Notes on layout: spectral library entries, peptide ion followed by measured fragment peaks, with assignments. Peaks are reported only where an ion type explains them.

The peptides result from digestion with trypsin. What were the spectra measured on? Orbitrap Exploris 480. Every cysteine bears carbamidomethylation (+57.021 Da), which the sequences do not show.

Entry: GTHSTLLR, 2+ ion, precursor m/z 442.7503
589.366,100 y5 | 726.425,70 y6 | 110.071,45 H immonium | 708.415,30 y6-H2O |
502.334,24 y4 | 884.494,16 precursor | 175.119,14 y1 | 296.135,6 b3 |
571.355,5 y5-H2O | 225.098,5 internal HS | 827.474,5 y7 | 401.287,4 y3 |
809.461,4 y7-H2O | 131.081,4 a2 | 278.125,4 b3-H2O | 271.177,4 y2-NH3 |
158.092,3 y1-NH3 | 239.114,3 internal TH | 597.302,2 b6 | 159.076,2 b2 |
579.286,2 b6-H2O | 288.203,2 y2 | 383.167,2 b4
Confidence: confident, 99%

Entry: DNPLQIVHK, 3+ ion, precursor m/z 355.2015
834.518,100 y7 | 737.466,98 y6 | 183.149,98 internal PL-CO | 284.172,85 y2 |
624.382,80 y5 | 607.355,72 y5-NH3 | 110.071,63 H immonium | 383.240,48 y3 |
496.325,46 y4 | 266.162,44 y2-H2O | 339.203,43 internal PLQ | 147.113,39 y1 |
213.051,39 b2-NH3 | 230.077,38 b2 | 129.102,32 y1-H2O | 237.135,31 internal VH |
211.144,30 internal PL | 202.082,28 a2 | 130.086,25 y1-NH3 | 350.219,24 internal IVH |
452.286,23 internal PLQI | 212.067,18 b2-H2O | 242.151,16 internal LQ
Confidence: confident, 99%

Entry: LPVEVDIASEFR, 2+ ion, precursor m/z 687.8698
1065.520,100 y9 | 1164.589,71 y10 | 837.409,56 y7 | 936.478,54 y8 |
1261.641,47 y11 | 722.383,31 y6 | 169.133,24 internal PV-CO | 609.299,21 y5 |
326.171,21 internal PVE | 211.144,19 b2 | 197.129,16 internal PV | 183.149,14 a2 |
439.255,11 b4 | 1047.511,11 y9-H2O | 322.188,11 y2 | 538.262,8 y4 |
425.240,7 internal PVEV | 540.267,7 internal PVEVD | 653.351,6 b6 | 201.123,5 internal VE-CO |
310.213,5 b3 | 175.119,5 y1 | 229.119,5 internal VE | 120.081,4 F immonium |
1243.632,3 y11-H2O | 411.261,3 a4 | 510.329,3 a5 | 538.323,2 b5
Confidence: confident, 99%

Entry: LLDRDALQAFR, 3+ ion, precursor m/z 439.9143
1204.642,100 y10 | 1091.559,70 y9 | 684.367,36 b6 | 521.283,32 y4 |
976.532,28 y8 | 656.373,27 a6 | 393.225,23 y3 | 1187.617,21 y10-NH3 |
1074.532,20 y9-NH3 | 769.455,19 a7 | 120.081,15 F immonium | 175.119,14 y1 |
199.181,12 a2 | 613.330,12 b5 | 797.452,12 b7 | 504.256,11 y4-NH3 |
959.509,10 y8-NH3 | 503.272,7 y4-H2O | 820.431,7 y7 | 322.187,6 y2 |
634.367,5 y5 | 705.404,5 y6 | 305.161,4 y2-NH3 | 158.092,3 y1-NH3 |
458.200,3 internal DRDA | 500.247,2 internal LDRD | 803.412,2 y7-NH3 | 227.176,2 b2
Confidence: confident, 99%

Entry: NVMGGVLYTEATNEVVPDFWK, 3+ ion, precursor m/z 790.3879
692.340,100 y5 | 186.124,46 a2 | 214.119,26 b2 | 890.477,19 y7 |
480.261,13 y3 | 333.192,11 y2 | 1133.572,11 y9 | 1019.520,10 y8 |
360.156,10 internal PDF | 1234.612,9 y10 | 136.076,9 Y immonium | 345.162,9 b3 |
546.235,7 internal PDFW | 558.269,7 b6 | 213.087,7 internal PD | 674.333,6 y5-H2O |
1305.650,6 y11 | 654.327,6 b7-NH3 | 317.164,5 a3 | 1135.540,5 b11 |
671.355,5 b7 | 1217.576,5 y10-NH3 | 244.093,5 internal NE | 147.113,5 y1 |
834.416,4 b8 | 595.286,4 y4 | 120.081,4 F immonium | 917.458,4 b9-H2O |
1535.736,4 y13 | 1001.512,4 y8-H2O | 1046.494,4 b10-H2O
Confidence: confident, 99%

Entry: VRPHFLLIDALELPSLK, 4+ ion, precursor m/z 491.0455
1091.645,100 b9 | 183.149,72 internal LP-CO | 120.081,61 b2-NH3++ | 863.529,49 b7 |
444.282,40 y4 | 750.440,39 b6 | 1162.674,32 b10 | 129.102,30 y1-H2O |
211.144,24 internal LP | 637.359,20 b5 | 686.409,19 y6 | 147.113,15 y1 |
215.139,14 internal LE-CO | 557.367,12 y5 | 130.085,11 y1-NH3 | 976.609,11 b8 |
243.134,10 internal LE
Confidence: confident, 99%